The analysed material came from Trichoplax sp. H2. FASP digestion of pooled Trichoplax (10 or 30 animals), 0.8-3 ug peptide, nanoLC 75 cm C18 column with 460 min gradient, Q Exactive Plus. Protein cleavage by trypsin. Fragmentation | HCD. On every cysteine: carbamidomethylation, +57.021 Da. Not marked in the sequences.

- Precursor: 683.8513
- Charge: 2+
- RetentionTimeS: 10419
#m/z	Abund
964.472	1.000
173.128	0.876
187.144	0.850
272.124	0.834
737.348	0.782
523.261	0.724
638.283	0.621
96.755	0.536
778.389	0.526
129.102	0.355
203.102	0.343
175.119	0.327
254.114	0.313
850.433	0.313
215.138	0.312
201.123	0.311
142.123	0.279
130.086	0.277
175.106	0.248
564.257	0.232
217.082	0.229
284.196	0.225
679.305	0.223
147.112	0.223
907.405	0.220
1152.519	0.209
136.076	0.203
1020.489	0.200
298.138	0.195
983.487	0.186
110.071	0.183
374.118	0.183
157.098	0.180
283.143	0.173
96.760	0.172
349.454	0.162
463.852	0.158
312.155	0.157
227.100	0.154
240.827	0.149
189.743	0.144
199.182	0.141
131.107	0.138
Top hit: TTSINLVDYANR [almost certain]
PTMs: none
Elemental formula: C58H95N17O21
Error: -0.6 ppm
Intensity explained: 38%
Cleavages seen: 7 of 11
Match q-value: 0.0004
Protein: Prominin-1 (TRIADDRAFT_58607, B3S359)
Position in protein: 650-661
Precursor neutral mass: 1365.688 Da
Order taken from the database: S3-I4, Y9-N11
Interpreted peaks:
964.47  y8
272.12  b3-H2O
737.35  y6
523.26  y4
638.28  y5
203.10  b2
175.12  y1
850.43  y7
175.11  a2
136.08  imm Y